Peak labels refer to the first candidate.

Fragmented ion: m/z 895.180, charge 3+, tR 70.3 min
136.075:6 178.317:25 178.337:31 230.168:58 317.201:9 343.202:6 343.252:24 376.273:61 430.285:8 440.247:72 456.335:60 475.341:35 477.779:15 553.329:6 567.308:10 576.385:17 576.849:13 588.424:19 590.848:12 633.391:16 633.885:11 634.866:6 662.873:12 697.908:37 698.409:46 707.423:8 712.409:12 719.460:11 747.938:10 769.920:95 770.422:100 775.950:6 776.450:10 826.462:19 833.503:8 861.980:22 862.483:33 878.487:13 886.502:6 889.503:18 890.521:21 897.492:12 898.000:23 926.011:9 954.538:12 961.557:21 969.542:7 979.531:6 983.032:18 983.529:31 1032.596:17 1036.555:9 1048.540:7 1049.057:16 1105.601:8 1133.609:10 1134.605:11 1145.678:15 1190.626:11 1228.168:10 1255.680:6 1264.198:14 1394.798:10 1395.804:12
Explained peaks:
immonium Y 136.075
tag ion 230.168
b1 317.201
y1 376.273
b2 430.285
y2 475.341
y3 588.424
b6++ 590.848
b8++ 662.873
b9++ 712.409
y4 719.460
b10++ 769.920
b10++ iso1 770.422
b11++ 826.462
y5 833.503
b12++ 861.980
b12++ iso1 862.483
parent-NH3+++ 889.503
y6 890.521
b13++ 897.492
b13++ iso1 898.000
b14++ 926.011
y7 961.557
b15++ 983.032
b15++ iso1 983.529
y8 1032.596
b16++ 1048.540
y9 1145.678
Interpretation: [TMT6plex]-SLTYK[TMT6plex]ESGVDIAAGNMLVK[TMT6plex]
ID confidence: confident
Calculated mass: 2682.5235 Da
Bonds covered: 14 of 18
Protein: Trifunctional purine biosynthetic protein adenosine-3 (GART, P22102)
Taxon: Homo sapiens
Order taken from the database: T3-E6, S7-G8
Probably mixed in: [TMT6plex]-AALRPTDVVLEVGPGTGNMTVK[TMT6plex], 3+, precursor 895.18. Ions: y3 576.385, y4 707.423, y6 878.487, y7 979.531, y8 1036.555, y9 1133.609, y10 1190.626, b11 1394.798

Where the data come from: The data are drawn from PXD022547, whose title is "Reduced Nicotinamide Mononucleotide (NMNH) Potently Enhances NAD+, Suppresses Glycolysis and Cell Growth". Species: Homo sapiens. Experimental condition: material: cultured cells. Protein cleavage by trypsin. Acquisition details: instrument Orbitrap Fusion Lumos, fragmentation HCD.